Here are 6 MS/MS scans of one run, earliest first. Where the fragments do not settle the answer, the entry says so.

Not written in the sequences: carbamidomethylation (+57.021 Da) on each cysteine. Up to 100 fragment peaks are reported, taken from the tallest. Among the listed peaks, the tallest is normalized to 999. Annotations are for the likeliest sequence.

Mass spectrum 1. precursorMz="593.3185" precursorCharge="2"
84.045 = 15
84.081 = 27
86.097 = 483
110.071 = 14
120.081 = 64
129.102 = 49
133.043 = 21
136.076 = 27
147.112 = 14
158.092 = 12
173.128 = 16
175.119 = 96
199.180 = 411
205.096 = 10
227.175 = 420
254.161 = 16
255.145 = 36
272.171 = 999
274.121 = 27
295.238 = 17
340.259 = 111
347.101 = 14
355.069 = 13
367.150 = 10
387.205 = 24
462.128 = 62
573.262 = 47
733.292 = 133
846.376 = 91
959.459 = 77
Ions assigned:
84.045 → immonium E-H2O
86.097 → immonium L/I
133.043 → immonium C(cam)
158.092 → y1-NH3
175.119 → y1
199.180 → a2
227.175 → b2
254.161 → y2-H2O
255.145 → y2-NH3
272.171 → y2
274.121 → int. IC
340.259 → b3
347.101 → int. CGE
367.150 → y6++
387.205 → int. LIC
462.128 → int. CGED
573.262 → y5
733.292 → y6
846.376 → y7
959.459 → y8
ID: LLLICGEDPR
Conf.: almost certain
PTMs: only the fixed ones
Theoretical neutral mass: 1184.6223 Da
Mass error: +0.1 ppm
Matched intensity: 93%
Species: Acetivibrio thermocellus

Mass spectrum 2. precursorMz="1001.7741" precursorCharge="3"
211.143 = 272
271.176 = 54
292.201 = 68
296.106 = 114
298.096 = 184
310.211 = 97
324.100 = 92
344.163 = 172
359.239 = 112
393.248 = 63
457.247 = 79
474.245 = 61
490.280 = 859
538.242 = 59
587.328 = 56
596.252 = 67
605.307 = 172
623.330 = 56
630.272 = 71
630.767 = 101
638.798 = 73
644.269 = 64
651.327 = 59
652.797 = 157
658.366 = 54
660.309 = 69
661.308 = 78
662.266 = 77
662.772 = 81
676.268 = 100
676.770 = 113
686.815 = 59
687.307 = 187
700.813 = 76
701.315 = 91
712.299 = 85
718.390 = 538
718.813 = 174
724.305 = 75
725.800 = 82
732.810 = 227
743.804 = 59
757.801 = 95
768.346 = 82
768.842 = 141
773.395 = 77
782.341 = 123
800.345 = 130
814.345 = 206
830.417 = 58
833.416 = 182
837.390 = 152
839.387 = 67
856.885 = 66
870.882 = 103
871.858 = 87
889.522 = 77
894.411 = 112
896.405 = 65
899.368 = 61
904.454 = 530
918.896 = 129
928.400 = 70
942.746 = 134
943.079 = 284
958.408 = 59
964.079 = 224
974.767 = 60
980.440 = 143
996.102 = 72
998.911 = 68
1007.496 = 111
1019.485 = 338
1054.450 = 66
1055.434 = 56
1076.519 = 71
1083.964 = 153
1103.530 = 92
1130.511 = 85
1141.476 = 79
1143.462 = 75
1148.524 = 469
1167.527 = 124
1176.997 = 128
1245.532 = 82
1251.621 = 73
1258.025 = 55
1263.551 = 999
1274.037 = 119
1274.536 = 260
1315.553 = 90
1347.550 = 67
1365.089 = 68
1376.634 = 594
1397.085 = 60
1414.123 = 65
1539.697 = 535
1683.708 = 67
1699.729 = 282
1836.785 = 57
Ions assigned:
211.143 → b2
271.176 → y2-NH3
292.201 → b3-H2O
296.106 → int. CY-CO
298.096 → int. CH
310.211 → b3
324.100 → int. CY
344.163 → int. PVM(+15.99)
359.239 → y3
393.248 → b4-CH4SO
457.247 → b4
490.280 → y4
538.242 → int. PVM(+15.99)GH
587.328 → b6-CH4SO
605.307 → y5
623.330 → a6
651.327 → b6
652.797 → b12++
658.366 → b7-CH4SO
718.390 → y6
732.810 → b13++
773.395 → b8-CH4SO
814.345 → b14++
830.417 → b9-CH4SO
833.416 → y7
837.390 → b8
870.882 → b15++
894.411 → b9
904.454 → y8
918.896 → y15++
928.400 → b16++
964.079 → y25+++
980.440 → p-CH4SO+++
996.102 → p-NH3+++
998.911 → y16++
1007.496 → b10
1019.485 → y9
1083.964 → y18++
1103.530 → b11-CH4SO
1130.511 → y10-H2O
1141.476 → y19++
1143.462 → b20++
1148.524 → y10
1167.527 → b11
1176.997 → y20++
1245.532 → y21++
1263.551 → y11
1274.037 → y22++
1274.536 → y22++ isotope
1315.553 → y23-CH4SO++
1347.550 → y23++
1365.089 → y24-CH4SO++
1376.634 → y12
1397.085 → y24++
1539.697 → y13
1699.729 → y14
1836.785 → y15
ID: IPVM(+15.99)GHADGICHCYIDEDADIDMAIR
Conf.: almost certain
PTMs: oxidation on M4
Theoretical neutral mass: 3002.3031 Da
Mass error: -0.9 ppm
Matched intensity: 73%
Species: Acetivibrio thermocellus

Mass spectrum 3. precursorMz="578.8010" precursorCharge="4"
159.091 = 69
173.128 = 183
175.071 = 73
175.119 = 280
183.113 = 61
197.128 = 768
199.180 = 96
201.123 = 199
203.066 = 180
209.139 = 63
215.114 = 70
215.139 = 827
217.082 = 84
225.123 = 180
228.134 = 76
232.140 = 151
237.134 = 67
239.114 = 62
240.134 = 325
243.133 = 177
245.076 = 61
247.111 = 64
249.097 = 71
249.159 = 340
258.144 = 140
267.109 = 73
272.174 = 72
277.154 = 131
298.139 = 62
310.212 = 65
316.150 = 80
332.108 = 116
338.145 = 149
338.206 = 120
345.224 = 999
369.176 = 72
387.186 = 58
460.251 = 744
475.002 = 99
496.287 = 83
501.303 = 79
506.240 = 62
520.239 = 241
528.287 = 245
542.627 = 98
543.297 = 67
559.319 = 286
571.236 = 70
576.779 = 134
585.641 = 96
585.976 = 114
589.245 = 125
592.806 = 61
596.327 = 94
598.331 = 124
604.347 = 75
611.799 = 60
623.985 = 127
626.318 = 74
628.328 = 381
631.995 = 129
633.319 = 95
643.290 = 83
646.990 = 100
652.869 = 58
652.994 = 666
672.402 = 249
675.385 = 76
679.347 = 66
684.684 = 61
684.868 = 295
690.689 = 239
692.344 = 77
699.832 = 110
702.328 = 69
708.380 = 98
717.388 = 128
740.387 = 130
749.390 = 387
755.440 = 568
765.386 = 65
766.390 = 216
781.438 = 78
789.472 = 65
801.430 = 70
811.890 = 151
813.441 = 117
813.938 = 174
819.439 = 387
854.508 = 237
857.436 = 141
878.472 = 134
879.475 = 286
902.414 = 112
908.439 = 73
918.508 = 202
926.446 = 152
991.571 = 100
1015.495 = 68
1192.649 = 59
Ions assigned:
173.128 → int. LS-CO
175.071 → int. SD-CO
175.119 → y1
183.113 → int. LS-H2O
201.123 → int. LS
203.066 → int. SD
209.139 → int. HV-CO
215.114 → y2-NH3
215.139 → a2
217.082 → int. DE-CO
225.123 → b2-H2O
232.140 → y2
237.134 → int. HV
239.114 → int. EH-CO
240.134 → int. EK-H2O
243.133 → b2
245.076 → int. DE
247.111 → int. VM(+15.99)
249.097 → int. EH-H2O
258.144 → int. EK
267.109 → int. EH
298.139 → int. LSD-H2O
316.150 → int. LSD
332.108 → int. SDE
338.145 → int. AEH
338.206 → b3-H2O
345.224 → y3
369.176 → int. EKE-H2O
387.186 → int. EKE
460.251 → y4
496.287 → y9-CH4SO++
528.287 → y9++
542.627 → y14+++
559.319 → y5
585.641 → y15+++
585.976 → y15+++ isotope
592.806 → y10++
596.327 → y11-CH4SO++
623.985 → y16+++
628.328 → y11++
652.869 → y12-CH4SO++
652.994 → y17+++
672.402 → y6
684.868 → y12++
690.689 → y18+++
717.388 → y13-CH4SO++
740.387 → y13-H2O++
749.390 → y13++
755.440 → y7-CH4SO
781.438 → y14-CH4SO++
801.430 → y7-H2O
811.890 → b14-H2O++
813.441 → y14++
813.938 → y14++ isotope
819.439 → y7
854.508 → y8-CH4SO
918.508 → y8
926.446 → b8-H2O
991.571 → y9-CH4SO
ID: ELLSDEKEIAEHVM(+15.99)LVDLGR
Conf.: almost certain
PTMs: oxidation on M14
Theoretical neutral mass: 2311.1730 Da
Mass error: +0.8 ppm
Matched intensity: 70%
Species: Acetivibrio thermocellus

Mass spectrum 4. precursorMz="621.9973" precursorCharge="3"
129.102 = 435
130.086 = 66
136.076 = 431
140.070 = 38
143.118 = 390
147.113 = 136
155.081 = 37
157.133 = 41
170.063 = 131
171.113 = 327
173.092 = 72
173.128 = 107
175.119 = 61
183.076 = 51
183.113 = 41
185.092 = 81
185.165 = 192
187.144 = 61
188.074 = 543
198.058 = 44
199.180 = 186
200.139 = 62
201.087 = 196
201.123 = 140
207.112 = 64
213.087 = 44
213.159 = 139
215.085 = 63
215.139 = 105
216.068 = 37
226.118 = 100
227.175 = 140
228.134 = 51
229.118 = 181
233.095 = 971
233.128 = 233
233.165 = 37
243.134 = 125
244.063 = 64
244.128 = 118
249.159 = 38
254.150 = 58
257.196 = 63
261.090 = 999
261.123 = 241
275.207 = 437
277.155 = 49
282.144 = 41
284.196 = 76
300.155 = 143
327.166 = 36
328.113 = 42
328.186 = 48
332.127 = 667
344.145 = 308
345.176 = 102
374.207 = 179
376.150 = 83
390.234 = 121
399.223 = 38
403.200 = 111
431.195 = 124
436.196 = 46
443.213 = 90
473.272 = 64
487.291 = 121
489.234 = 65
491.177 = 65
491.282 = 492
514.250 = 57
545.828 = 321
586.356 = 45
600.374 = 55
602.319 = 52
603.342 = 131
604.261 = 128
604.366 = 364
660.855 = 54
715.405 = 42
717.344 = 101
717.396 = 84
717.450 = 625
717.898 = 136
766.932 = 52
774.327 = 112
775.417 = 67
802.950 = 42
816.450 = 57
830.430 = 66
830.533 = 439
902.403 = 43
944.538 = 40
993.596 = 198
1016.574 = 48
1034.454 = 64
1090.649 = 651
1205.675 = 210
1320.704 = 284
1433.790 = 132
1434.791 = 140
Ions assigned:
129.102 → y1-H2O
130.086 → y1-NH3
136.076 → immonium Y
143.118 → int. AV-CO
147.113 → y1
171.113 → int. AV
173.092 → int. EA-CO
183.076 → int. EA-H2O
185.092 → int. DP-CO
185.165 → int. VI-CO
187.144 → int. IT-CO
199.180 → int. IL-CO
201.087 → int. EA
201.123 → int. ID-CO
213.087 → int. DP
213.159 → int. VI
215.139 → int. IT
227.175 → int. IL
229.118 → int. ID
233.095 → a2
233.128 → int. PY-CO
244.128 → int. DK
249.159 → int. YI-CO
257.196 → y2-H2O
261.090 → b2
261.123 → int. PY
275.207 → y2
277.155 → int. YI
282.144 → int. EAV-H2O
284.196 → int. AVI
300.155 → int. EAV
327.166 → int. TDK-H2O
328.113 → int. DDP
328.186 → int. VID
332.127 → b3
344.145 → int. IDD
345.176 → int. TDK
374.207 → int. PYI
376.150 → int. DPY
390.234 → y3
399.223 → int. AVID
403.200 → a4
431.195 → b4
443.213 → int. VIDD
473.272 → y4-H2O
487.291 → int. PYIL
489.234 → int. DPYI
491.177 → int. DDPY
491.282 → y4
545.828 → y9++
586.356 → y5-H2O
600.374 → int. PYILI
603.342 → y10++
604.366 → y5
660.855 → y11++
717.396 → y12++
717.450 → y6
717.898 → y12++ isotope
766.932 → y13++
774.327 → b7
830.533 → y7
993.596 → y8
1034.454 → b9
1090.649 → y9
1205.675 → y10
1320.704 → y11
1433.790 → y12
1434.791 → y12 isotope
ID: MEAVIDDPYILITDKK
Conf.: more likely than not
Also possible: MEAVLDDPYILITDKK, less likely
The sequence fits with Ile and with Leu.

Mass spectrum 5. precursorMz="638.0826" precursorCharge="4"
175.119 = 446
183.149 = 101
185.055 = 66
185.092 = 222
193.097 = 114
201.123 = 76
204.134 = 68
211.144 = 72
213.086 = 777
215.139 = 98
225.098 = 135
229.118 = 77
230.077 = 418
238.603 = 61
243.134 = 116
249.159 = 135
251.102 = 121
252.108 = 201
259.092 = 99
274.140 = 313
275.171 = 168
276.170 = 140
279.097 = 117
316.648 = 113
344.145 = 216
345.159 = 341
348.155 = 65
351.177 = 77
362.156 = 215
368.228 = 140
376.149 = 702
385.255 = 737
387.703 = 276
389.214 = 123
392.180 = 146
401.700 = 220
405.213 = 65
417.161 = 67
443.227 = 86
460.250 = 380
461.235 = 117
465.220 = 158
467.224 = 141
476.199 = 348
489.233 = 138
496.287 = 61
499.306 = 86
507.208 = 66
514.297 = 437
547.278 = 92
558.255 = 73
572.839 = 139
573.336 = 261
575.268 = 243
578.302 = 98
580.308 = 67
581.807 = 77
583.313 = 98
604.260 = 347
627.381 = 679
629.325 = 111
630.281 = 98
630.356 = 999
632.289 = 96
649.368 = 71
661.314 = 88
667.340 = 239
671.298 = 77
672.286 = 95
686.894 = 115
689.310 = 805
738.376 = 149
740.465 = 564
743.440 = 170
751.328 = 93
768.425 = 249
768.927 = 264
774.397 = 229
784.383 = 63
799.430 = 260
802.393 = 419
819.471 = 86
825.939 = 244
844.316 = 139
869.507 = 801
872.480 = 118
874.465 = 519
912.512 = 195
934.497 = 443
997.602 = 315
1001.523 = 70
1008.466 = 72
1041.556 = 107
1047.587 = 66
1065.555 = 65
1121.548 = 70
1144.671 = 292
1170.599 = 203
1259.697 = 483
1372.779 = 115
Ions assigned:
175.119 → y1
183.149 → int. LP-CO
185.092 → int. PD-CO
201.123 → int. ID-CO
211.144 → int. LP
213.086 → int. PD
215.139 → int. EI-CO
225.098 → b2
229.118 → int. ID
238.603 → b4++
243.134 → int. EI
251.102 → int. DY-CO
252.108 → int. HN
276.170 → int. FK
279.097 → int. DY
316.648 → b6++
344.145 → b3-H2O
345.159 → b7++
351.177 → int. HNV
362.156 → b3
368.228 → y3-NH3
376.149 → int. PDY
385.255 → y3
392.180 → int. DYI
401.700 → b8++
405.213 → int. FKE
476.199 → b4
489.233 → int. LPDY
496.287 → y4-H2O
499.306 → y8++
507.208 → int. DYID
514.297 → y4
572.839 → y9++
575.268 → b5
583.313 → y14+++
604.260 → int. PDYID
627.381 → y5
630.356 → y10++
632.289 → b6
661.314 → a7
671.298 → b7-H2O
672.286 → b7-NH3
686.894 → y11++
689.310 → b7
740.465 → y6
751.328 → int. PDYIDF
768.425 → y12++
768.927 → y12++ isotope
774.397 → a8
784.383 → b8-H2O
802.393 → b8
825.939 → y13++
869.507 → y7
874.465 → y14++
997.602 → y8
1144.671 → y9
1259.697 → y10
1372.779 → y11
ID: SHHNVGGLPDYIDFKEIIEPLR
Conf.: almost certain
PTMs: none
Theoretical neutral mass: 2548.3074 Da
Mass error: -2.4 ppm
Matched intensity: 71%
Species: Acetivibrio thermocellus

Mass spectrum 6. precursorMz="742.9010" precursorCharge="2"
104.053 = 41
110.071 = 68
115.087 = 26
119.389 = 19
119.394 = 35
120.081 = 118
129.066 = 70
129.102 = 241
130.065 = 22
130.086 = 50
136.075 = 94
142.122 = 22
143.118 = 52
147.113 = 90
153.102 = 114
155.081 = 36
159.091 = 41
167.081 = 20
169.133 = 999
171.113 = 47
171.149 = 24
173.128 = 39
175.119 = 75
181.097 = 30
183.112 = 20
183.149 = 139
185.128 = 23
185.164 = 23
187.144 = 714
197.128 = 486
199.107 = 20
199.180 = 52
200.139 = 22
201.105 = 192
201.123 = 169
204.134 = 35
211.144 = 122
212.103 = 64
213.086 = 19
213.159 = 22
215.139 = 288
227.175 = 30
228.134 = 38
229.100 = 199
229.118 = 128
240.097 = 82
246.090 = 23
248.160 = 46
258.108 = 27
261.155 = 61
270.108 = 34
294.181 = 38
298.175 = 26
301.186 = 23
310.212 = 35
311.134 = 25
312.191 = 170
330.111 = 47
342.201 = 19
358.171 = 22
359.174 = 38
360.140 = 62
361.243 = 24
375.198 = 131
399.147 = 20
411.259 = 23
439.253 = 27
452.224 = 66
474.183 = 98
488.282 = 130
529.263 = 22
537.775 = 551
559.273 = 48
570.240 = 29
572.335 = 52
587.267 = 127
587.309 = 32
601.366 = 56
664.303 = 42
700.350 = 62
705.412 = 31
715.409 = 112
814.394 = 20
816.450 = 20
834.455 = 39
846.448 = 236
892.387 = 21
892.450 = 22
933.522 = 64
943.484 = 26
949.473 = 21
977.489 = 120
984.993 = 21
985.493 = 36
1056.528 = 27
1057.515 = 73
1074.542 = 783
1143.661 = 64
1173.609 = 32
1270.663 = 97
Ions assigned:
104.053 → immonium M
129.102 → y1-H2O
130.086 → y1-NH3
147.113 → y1
183.149 → int. LP-CO
187.144 → a2
197.128 → b2-H2O
199.180 → int. II-CO
200.139 → int. NI-CO
201.105 → int. PM-CO
204.134 → y2
211.144 → int. LP
215.139 → b2
227.175 → int. II
228.134 → int. NI
229.100 → int. PM
246.090 → int. MN
261.155 → y3
294.181 → b3-H2O
310.212 → int. LPV
312.191 → b3
358.171 → y4-NH3
359.174 → int. MNI
360.140 → int. PMM
375.198 → y4
411.259 → b4
474.183 → int. PMMN
488.282 → y5
529.263 → y10-NH3++
537.775 → y10++
587.267 → int. PMMNI
587.309 → y11++
601.366 → y6
700.350 → int. PMMNII
715.409 → y7
846.448 → y8
977.489 → y9
1057.515 → y10-NH3
1074.542 → y10
1173.609 → y11
1270.663 → y12
ID: TLPVPMMNIINGGK
Conf.: almost certain
PTMs: none
Theoretical neutral mass: 1483.7891 Da
Mass error: -1.1 ppm
Matched intensity: 63%
Species: Acetivibrio thermocellus

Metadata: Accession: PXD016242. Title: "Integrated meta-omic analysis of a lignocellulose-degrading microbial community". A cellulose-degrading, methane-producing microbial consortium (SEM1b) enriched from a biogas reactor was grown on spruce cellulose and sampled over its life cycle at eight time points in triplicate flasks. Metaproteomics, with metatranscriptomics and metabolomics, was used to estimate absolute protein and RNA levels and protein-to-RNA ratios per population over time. Conditions of this sample: organism: SEM1b microbial consortium (Ruminiclostridium thermocellum, Coprothermobacter proteolyticus, Methanothermobacter thermautotrophicus and others); material: cells from culture; medium: spruce cellulose medium; time: 18 h. Proteolysis was carried out with trypsin. Measured on Q Exactive (HCD).